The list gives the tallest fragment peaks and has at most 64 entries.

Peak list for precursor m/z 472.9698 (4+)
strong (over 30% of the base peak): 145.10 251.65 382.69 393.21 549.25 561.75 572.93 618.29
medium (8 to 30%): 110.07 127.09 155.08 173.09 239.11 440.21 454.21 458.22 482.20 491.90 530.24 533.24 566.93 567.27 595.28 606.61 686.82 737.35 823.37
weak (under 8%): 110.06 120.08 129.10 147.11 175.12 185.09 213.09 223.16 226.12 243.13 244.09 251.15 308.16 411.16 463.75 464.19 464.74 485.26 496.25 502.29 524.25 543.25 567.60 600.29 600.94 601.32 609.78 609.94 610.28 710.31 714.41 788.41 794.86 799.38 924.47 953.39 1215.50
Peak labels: {"immonium H": 110.07, "immonium F": 120.08, "a2": 145.10, "b2-H2O": 155.08, "b2": 173.09, "internal HL-CO": 223.16, "b3-H2O": 226.12, "internal TH": 239.11, "internal AGD": 244.09, "internal HL": 251.15, "y6^2+": 382.69, "internal GDTH": 411.16, "y7^2+": 440.21, "y12^3+": 458.22, "y4-NH3": 485.26, "y13^3+": 491.90, "y9-H2O^2+": 524.25, "y14^3+": 530.24, "y9^2+": 533.24, "y15^3+": 549.25, "y10^2+": 561.75, "y16^3+": 572.93, "y5-NH3": 600.29, "y17^3+": 606.61, "y11-NH3^2+": 609.78, "y11^2+": 618.29, "y12^2+": 686.82, "y13^2+": 737.35, "y14^2+": 794.86, "y15^2+": 823.37}
Ranking:
* ATAGDTHLGGEDFDN[Deamidated]RLV (highly likely, 90%)
Elemental formula: C79H121N23O31; Measured neutral mass: 1887.850 Da

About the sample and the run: Sample from Homo sapiens. Fragmentation mode: HCD.